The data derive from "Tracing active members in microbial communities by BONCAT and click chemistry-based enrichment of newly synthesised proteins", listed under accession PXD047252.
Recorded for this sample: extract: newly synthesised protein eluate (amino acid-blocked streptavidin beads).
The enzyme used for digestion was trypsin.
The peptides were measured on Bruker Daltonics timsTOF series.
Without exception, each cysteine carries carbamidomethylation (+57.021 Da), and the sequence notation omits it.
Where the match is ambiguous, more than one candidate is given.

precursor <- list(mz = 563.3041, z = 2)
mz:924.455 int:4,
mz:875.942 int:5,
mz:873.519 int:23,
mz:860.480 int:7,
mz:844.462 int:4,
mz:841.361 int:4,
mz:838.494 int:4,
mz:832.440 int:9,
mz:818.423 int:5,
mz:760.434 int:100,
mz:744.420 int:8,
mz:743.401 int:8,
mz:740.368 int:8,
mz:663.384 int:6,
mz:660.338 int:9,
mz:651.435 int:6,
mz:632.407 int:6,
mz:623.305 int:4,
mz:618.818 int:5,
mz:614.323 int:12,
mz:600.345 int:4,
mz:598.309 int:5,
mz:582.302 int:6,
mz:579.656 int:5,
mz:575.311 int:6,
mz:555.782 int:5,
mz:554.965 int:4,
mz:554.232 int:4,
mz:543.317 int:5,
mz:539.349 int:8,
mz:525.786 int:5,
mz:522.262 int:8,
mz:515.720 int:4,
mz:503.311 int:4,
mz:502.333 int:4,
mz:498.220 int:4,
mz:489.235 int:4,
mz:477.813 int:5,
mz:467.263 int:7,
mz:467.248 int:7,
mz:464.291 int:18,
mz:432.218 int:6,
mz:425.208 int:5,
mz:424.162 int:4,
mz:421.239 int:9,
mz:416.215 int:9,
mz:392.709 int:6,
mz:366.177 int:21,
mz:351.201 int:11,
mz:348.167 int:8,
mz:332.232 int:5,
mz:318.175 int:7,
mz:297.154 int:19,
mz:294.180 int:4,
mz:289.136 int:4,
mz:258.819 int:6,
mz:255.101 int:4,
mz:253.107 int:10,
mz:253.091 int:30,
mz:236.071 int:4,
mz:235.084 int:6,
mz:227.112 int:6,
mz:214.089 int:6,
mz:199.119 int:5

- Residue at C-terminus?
  K, lysine.

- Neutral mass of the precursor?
  1124.594 Da. Working: subtract the proton mass 1.00728 from the m/z, then multiply by 2.

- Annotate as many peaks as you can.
  - 235.084: b_2-H2O
- 253.091: b_2
- 294.180: y_2
- 297.154: internal-PAQ
- 348.167: b_3-H2O
- 351.201: y_3
- 366.177: b_3
- 464.291: y_4
- 467.263: internal-PAQIG
- 575.311: y_5-NH3
- 663.384: y_6
- 743.401: y_7-NH3
- 760.434: y_7
- 832.440: b_8
- 873.519: y_8

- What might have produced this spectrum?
  DHIPAQIGFK - almost certain, 99%

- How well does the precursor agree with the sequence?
  Taking 563.3062 as the calculated m/z, the error equals -3.7 ppm.

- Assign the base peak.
  At m/z 760.434 the ion is y_7, which denotes the last 7 residues (PAQIGFK), charge 1+.

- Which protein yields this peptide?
  Aspartate carbamoyltransferase regulatory chain (pyrI, P0A7F5, Escherichia coli), residues 19 to 28.

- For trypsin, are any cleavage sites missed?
  Missed cleavages: none.